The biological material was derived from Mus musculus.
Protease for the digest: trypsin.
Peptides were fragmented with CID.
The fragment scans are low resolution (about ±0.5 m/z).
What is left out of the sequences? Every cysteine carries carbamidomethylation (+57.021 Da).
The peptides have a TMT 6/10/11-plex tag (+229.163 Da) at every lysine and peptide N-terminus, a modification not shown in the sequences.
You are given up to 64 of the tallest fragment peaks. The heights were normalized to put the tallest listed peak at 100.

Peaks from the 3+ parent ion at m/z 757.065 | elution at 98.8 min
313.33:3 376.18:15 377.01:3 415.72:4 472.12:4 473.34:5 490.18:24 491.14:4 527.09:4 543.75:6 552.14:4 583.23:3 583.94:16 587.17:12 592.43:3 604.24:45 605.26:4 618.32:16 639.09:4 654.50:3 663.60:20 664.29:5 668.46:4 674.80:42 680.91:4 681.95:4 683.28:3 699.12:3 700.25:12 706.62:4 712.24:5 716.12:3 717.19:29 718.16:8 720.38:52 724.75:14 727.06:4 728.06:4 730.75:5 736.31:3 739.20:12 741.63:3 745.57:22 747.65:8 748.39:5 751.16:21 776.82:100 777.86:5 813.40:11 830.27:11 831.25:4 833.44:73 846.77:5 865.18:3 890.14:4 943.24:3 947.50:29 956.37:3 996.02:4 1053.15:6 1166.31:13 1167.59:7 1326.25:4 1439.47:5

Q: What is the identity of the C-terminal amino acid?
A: K, lysine.

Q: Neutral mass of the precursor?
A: Result 2268.173 Da; calc: (m/z − 1.00728) × 3.

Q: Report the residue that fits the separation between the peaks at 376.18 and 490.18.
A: The difference is 114.00, which corresponds to asparagine (N), residue mass 114.04.

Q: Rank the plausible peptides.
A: MDYPEMGICIIINNK
Match probability: 0.99
Runners-up: none

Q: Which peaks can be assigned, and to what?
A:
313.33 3 none
376.18 15 y1
377.01 3 y1 isotope
415.72 4 y5++
472.12 4 none
473.34 5 none
490.18 24 y2
491.14 4 y2 isotope
527.09 4 b7++
543.75 6 none
552.14 4 y7++
583.23 3 none
583.94 16 b8++
587.17 12 y3-NH3
592.43 3 none
604.24 45 y3
605.26 4 y3 isotope
618.32 16 none
639.09 4 b3
654.50 3 none
663.60 20 b9++
664.29 5 none
668.46 4 none
674.80 42 none
680.91 4 none
681.95 4 none
683.28 3 none
699.12 3 none
700.25 12 y4-NH3
706.62 4 none
712.24 5 none
716.12 3 none
717.19 29 y4
718.16 8 none
720.38 52 b10++
724.75 14 none
727.06 4 none
728.06 4 none
730.75 5 none
736.31 3 b4
739.20 12 none
741.63 3 none
745.57 22 none
747.65 8 none
748.39 5 none
751.16 21 precursor-H2O+++
776.82 100 b11++
777.86 5 none
813.40 11 y5-NH3
830.27 11 y5
831.25 4 y5 isotope
833.44 73 b12++
846.77 5 none
865.18 3 b5
890.14 4 none
943.24 3 none
947.50 29 b14++
956.37 3 none
996.02 4 none
1053.15 6 b7
1166.31 13 b8
1167.59 7 none
1326.25 4 b9
1439.47 5 b10

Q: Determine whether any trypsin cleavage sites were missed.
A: Zero.

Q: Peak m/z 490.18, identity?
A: m/z 490.18 is assigned as y2, that is, the last 2 residues (NK), charge 1+.